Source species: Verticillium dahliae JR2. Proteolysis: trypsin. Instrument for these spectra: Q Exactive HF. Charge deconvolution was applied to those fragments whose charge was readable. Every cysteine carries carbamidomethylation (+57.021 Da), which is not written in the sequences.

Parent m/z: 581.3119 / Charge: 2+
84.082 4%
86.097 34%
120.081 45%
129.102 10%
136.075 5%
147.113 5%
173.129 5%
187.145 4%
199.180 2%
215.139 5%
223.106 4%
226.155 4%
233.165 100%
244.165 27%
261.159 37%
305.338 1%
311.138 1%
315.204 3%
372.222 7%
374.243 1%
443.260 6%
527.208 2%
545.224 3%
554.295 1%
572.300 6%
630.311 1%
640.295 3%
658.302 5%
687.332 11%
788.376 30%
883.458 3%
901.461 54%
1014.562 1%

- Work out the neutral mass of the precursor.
  1160.609 Da. Working: subtract the proton mass 1.00728 from the m/z, then multiply by 2.

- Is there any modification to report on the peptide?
  The answer is no.

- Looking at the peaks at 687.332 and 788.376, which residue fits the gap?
  The spacing of 101.044 matches threonine (T), whose residue mass is 101.048.

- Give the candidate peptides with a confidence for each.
  * FILTDEAGAPK (very strong)

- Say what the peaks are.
  147.113 (y1), 244.165 (y2), 315.204 (y3), 372.222 (y4), 443.260 (y5), 572.300 (y6), 687.332 (y7), 788.376 (y8), 901.461 (y9), 261.159 (b2), 374.243 (b3), 129.102 (y1-H2O), 226.155 (y2-H2O), 554.295 (y6-H2O), 883.458 (y9-H2O), 233.165 (a2), 187.145 (int LT-CO), 215.139 (int LT), 84.082 (imm(K-NH3)), 86.097 (imm(L/I)), 120.081 (imm(F))

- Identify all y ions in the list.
  y1, y2, y3, y4, y5, y6, y7, y8 and y9.

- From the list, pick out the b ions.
  b2 and b3.